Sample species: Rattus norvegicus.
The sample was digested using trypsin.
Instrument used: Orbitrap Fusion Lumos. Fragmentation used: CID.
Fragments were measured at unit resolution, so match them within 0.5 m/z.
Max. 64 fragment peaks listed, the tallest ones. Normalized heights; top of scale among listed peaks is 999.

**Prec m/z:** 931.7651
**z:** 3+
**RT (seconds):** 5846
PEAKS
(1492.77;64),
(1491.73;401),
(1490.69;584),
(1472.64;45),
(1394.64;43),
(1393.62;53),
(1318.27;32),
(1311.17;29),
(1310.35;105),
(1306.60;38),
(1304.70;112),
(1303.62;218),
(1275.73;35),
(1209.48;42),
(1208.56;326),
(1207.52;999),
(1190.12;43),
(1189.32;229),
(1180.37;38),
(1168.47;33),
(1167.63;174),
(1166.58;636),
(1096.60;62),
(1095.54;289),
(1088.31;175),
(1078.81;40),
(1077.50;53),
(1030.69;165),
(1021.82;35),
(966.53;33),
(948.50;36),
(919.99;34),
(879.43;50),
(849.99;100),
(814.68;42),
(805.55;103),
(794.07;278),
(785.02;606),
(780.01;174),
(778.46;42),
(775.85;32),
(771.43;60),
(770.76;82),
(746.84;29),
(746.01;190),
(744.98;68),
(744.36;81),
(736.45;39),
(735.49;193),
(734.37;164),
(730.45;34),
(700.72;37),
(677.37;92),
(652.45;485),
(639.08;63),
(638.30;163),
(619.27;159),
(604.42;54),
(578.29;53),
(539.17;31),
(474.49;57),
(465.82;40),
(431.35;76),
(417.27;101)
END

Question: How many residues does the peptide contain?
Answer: 25 residues.

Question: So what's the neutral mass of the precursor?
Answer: That works out to 2792.273 Da: (m/z − 1.00728) × 3.

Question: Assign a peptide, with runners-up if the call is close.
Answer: (tmt)-SSSSVTTSEAHPSVPSSSDDSDLER - almost certain, 99%

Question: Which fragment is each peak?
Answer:
| m/z | ion |
|---|---|
| 417.27 | y3 |
| 578.29 | b4 |
| 619.27 | y5 |
| 652.45 | b11^2+ |
| 677.37 | b5 |
| 734.37 | y6 |
| 735.49 | b13-H2O^2+ |
| 744.36 | b13^2+ |
| 746.01 | y14^2+ |
| 778.46 | b6 |
| 785.02 | b14-H2O^2+ |
| 794.07 | b14^2+ |
| 805.55 | y15-H2O^2+ |
| 849.99 | y16^2+ |
| 879.43 | b7 |
| 948.50 | b8-H2O |
| 966.53 | b8 |
| 1030.69 | b19^2+ |
| 1077.50 | b9-H2O |
| 1088.31 | b20^2+ |
| 1095.54 | b9 |
| 1096.60 | b9 isotope |
| 1166.58 | b10 |
| 1167.63 | b10 isotope |
| 1189.32 | b22^2+ |
| 1207.52 | y11 |
| 1208.56 | y11 isotope |
| 1303.62 | b11 |
| 1304.70 | b11 isotope |
| 1306.60 | y12 |
| 1310.35 | b24^2+ |
| 1393.62 | y13 |
| 1394.64 | y13 isotope |
| 1472.64 | y14-H2O |
| 1490.69 | y14 |
| 1491.73 | y14 isotope |

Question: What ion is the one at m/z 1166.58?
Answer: The peak at m/z 1166.58 is the ion b10, which here means the first 10 residues (SSSSVTTSEA), charge 1+.

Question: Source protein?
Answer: Vasodilator-stimulated phosphoprotein (Vasp, F7EWC1), residues 393 to 417; the same sequence is also encoded elsewhere (other genes: 1).

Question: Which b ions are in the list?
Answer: b4, b5, b6, b7, b8, b9, b10, b11, b13, b14, b19, b20, b22 and b24.

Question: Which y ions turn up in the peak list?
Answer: y3, y5, y6, y11, y12, y13, y14 and y16.